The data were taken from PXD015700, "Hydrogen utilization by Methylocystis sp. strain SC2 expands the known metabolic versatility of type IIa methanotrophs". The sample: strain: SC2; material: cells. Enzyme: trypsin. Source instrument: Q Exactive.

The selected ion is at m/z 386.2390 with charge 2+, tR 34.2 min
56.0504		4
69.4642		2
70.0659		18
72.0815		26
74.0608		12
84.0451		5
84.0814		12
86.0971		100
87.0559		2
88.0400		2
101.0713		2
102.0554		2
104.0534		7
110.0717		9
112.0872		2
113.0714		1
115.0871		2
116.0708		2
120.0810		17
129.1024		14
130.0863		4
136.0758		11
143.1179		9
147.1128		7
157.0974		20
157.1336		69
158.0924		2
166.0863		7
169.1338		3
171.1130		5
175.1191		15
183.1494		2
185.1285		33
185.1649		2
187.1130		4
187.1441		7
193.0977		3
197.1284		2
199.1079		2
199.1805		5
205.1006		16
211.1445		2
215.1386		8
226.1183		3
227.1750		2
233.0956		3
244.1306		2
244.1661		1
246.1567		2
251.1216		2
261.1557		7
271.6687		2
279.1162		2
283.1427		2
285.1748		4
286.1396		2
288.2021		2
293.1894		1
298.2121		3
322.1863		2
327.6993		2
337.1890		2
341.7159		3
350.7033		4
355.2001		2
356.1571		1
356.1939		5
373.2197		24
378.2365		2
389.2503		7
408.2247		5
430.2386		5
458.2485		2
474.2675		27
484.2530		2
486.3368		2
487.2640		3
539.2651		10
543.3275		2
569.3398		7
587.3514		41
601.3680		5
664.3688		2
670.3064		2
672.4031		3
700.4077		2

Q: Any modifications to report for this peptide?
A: No reportable modification.

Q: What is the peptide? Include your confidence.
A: ALLTPTR, probable, 85%

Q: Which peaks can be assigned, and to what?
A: 175.1191: y1; 373.2197: y3; 474.2675: y4; 587.3514: y5; 185.1285: b2; 298.2121: b3; 158.0924: y1-NH3; 356.1939: y3-NH3; 569.3398: y5-H2O; 285.1748: y5-H2O(2+); 341.7159: y6-H2O(2+); 157.1336: a2; 171.1130: TP-CO internal; 187.1441: LT-CO internal; 197.1284: LT-H2O internal; 199.1079: TP internal; 199.1805: LL-CO internal; 215.1386: LT internal; 227.1750: LL internal; 70.0659: P immonium; 74.0608: T immonium; 86.0971: L/I immonium; 112.0872: R-NH3 immonium